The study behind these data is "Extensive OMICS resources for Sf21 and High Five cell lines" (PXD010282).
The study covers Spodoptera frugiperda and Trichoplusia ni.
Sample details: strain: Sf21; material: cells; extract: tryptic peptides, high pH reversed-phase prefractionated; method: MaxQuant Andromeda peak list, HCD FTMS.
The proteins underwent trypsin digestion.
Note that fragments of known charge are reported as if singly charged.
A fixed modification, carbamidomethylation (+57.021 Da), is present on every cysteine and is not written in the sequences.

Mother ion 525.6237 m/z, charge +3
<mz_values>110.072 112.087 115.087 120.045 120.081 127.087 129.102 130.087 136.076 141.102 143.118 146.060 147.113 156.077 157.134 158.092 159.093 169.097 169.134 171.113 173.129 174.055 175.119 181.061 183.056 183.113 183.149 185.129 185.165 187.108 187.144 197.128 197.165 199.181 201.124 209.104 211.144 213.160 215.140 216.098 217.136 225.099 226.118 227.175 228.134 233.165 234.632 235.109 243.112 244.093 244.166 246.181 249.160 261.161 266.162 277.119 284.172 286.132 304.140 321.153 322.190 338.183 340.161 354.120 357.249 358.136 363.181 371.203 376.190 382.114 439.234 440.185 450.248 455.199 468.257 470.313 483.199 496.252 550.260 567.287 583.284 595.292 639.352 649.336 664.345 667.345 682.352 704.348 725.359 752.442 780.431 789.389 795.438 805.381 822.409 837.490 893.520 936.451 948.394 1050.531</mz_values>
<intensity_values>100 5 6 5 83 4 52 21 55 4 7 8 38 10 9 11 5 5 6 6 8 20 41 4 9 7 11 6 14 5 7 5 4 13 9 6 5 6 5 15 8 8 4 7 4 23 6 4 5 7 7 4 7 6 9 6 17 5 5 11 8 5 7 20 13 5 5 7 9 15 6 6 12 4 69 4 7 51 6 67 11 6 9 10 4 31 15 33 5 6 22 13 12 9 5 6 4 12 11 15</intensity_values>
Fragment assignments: y_1 (147.113) | y_2 (284.172) | y_3 (371.203) | y_4 (468.257) | y_4++ (234.632) | y_5 (583.284) | y_6 (682.352) | y_7 (795.438) | b_3 (439.234) | b_5 (667.345) | b_6 (780.431) | b_7 (893.520) | y_1-H2O (129.102) | y_1-NH3 (130.087) | y_2-H2O (266.162) | y_4-H2O (450.248) | y_4-NH3++ (226.118) | y_6-H2O (664.345) | b_5-H2O (649.336) | a_5 (639.352) | int. FEV (376.190) | int. YFE (440.185) | imm(H) (110.072) | imm(F) (120.081) | imm(Y) (136.076)
Best hit: KYFEVILVDPSHK
Confidence in the match: high, 99%
Calculated monoisotopic mass: 1573.8504 Da; Share of listed intensity explained: 45%; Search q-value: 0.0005; Precursor neutral mass: 1573.849 Da; Order taken from the database: K1-F3, E4-V5